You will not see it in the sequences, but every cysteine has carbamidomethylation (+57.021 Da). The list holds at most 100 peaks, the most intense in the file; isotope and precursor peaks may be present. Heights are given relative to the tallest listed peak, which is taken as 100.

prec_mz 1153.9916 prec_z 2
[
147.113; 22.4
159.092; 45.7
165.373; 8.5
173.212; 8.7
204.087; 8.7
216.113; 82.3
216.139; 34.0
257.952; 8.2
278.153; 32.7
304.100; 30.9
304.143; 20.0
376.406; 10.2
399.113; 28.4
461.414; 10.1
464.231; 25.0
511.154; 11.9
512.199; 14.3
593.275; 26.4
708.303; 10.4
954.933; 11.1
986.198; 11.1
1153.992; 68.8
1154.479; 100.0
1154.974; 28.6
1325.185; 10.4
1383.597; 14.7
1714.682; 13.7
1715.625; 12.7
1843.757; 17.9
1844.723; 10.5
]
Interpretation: EN(-nh3)GDLPESSRDSLSEDEWMK, probability 35%
Observed mass: 2305.969 Da
Assigned peaks: y_1+ at 147.113 | imm(W) at 159.092 | y_2+ at 278.153 | b_4+ at 399.113 | y_3+ at 464.231 | b_5+ at 512.199 | y_4+ at 593.275 | y_5+ at 708.303 | y_16++ at 954.933 | prec++ at 1153.992 | b_13+ at 1383.597 | b_16+ at 1714.682 | b_17+ at 1843.757

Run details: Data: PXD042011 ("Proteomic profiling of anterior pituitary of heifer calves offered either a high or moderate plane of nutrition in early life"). Sample species: Bos taurus. Experimental condition: material: anterior pituitary; treatment: high plane of nutrition; time: 21 weeks of age. The protease used was trypsin. Spectra were acquired by HCD fragmentation; the instrument was Q Exactive HF.